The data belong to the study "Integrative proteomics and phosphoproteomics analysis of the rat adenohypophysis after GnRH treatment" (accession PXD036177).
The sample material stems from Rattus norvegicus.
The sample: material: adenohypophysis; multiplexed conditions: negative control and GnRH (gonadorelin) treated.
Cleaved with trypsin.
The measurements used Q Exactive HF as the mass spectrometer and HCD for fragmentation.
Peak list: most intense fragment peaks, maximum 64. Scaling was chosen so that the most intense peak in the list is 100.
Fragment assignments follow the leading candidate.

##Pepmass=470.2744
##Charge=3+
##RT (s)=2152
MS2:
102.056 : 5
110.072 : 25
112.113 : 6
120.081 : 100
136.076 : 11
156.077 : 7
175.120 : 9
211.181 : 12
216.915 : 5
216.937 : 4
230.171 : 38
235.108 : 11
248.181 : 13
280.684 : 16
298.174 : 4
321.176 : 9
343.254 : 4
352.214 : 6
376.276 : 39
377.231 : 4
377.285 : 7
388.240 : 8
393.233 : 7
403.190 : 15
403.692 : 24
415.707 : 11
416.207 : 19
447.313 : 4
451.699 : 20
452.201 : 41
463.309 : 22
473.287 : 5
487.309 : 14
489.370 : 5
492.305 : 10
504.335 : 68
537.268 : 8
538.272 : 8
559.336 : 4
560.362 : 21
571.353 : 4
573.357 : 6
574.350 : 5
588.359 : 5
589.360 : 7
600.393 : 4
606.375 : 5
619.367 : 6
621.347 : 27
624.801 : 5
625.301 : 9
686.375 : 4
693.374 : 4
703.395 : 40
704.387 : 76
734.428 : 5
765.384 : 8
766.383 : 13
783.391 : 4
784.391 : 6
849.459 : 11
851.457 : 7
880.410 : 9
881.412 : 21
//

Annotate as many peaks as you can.
- y1 +K[TMT6plex], 376.28
- y2 +S, 463.31
- y3 +P, 560.36
- y3(2+), 280.68
- b1 +[TMT6plex]-Y, 393.23
- b2 +V, 492.31
- b3 +E, 621.35
- b4 +L, 734.43
- b5 +D, 849.46
- Imm-E, 102.06
- Imm-Y, 136.08
- intact tag, 230.17

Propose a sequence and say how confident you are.
[TMT6plex]-YVELDPSK[TMT6plex]
Confidence: 0.99

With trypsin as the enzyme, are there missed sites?
No site was missed.

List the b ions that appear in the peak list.
b1, b2, b3, b4 and b5.

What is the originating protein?
RAS p21 protein activator 4 (Rasa4, D3ZQH9), residues 446 to 453.